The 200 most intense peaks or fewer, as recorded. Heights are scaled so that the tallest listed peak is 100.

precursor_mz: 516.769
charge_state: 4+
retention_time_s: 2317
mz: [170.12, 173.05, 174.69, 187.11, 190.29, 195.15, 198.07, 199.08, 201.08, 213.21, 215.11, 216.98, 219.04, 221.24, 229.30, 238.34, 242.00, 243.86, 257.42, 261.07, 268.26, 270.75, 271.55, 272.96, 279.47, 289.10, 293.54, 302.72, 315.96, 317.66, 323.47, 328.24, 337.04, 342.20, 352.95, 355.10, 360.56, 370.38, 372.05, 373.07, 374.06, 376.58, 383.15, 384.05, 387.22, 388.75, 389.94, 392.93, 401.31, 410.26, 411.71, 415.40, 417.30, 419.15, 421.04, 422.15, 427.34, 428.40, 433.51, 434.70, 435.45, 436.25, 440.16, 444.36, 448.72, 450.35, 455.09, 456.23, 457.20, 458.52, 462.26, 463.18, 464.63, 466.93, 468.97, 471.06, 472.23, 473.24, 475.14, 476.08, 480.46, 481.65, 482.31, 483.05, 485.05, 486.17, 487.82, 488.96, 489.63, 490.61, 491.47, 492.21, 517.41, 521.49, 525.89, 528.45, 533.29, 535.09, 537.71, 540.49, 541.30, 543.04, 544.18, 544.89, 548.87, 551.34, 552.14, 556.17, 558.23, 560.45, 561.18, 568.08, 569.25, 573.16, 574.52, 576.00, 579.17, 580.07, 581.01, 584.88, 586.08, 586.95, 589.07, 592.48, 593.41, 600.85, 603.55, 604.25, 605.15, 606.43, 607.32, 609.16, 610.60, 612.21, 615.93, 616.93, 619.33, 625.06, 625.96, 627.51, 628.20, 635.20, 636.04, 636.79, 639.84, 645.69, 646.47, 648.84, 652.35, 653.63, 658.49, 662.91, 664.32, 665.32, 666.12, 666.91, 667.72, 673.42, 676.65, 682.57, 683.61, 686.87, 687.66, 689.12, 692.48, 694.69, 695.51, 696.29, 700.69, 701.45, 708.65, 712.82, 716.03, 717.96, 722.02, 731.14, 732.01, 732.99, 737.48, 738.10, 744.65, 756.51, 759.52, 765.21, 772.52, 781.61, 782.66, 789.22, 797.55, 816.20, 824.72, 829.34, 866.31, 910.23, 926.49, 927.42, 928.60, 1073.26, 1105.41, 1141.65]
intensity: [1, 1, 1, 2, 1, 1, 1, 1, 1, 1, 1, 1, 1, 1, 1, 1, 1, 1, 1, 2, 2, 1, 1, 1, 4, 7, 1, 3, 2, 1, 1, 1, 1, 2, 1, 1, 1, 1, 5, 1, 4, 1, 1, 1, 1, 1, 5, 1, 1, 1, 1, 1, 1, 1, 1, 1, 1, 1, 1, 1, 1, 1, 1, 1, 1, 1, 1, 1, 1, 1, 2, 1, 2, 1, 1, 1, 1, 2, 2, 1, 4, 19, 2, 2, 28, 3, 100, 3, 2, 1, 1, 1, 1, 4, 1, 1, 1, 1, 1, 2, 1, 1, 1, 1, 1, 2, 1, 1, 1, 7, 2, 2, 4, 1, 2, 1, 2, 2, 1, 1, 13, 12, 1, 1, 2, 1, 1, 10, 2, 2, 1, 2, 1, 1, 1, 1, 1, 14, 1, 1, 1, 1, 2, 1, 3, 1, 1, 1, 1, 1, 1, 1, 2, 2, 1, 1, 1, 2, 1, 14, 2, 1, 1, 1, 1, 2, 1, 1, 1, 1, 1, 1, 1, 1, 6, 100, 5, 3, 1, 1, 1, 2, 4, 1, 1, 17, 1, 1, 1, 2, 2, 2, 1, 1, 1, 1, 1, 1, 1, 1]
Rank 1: [Carbamidomethyl]-C[Carbamidomethyl]ATITPDEARVEEFKLK
ID confidence: 75%
Lower-ranked matches: something else (25%)
Identified fragments: 560.45 (y9^2), 374.06 (y9^3), 625.06 (y10^2 +E), 682.57 (y11^2 +D), 731.14 (y12^2 +P), 487.82 (y12^3), 781.61 (y13^2 +T), 521.49 (y13^3), 289.10 (b2 +[Carbamidomethyl]-C[Carbamidomethyl]A), 389.94 (b3 +T), 604.25 (b5 +IT), 816.20 (b7 +PD), 551.34 (y9-H2O^2), 722.02 (y12-H2O^2), 481.65 (y12-H2O^3), 372.05 (b3-H2O), 485.05 (b4-H2O), 373.07 (b3-H2O+i), 486.17 (b4-H2O+i), 605.15 (b5+i)

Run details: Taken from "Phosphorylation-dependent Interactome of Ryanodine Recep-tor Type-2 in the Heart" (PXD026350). Sample: Mus musculus. Sample conditions: material: heart ventricle lysate. Digestion was done with trypsin. How were the spectra acquired? On LTQ Orbitrap Discovery, using CID. Low-resolution MS/MS; allow 0.5 m/z on fragment masses.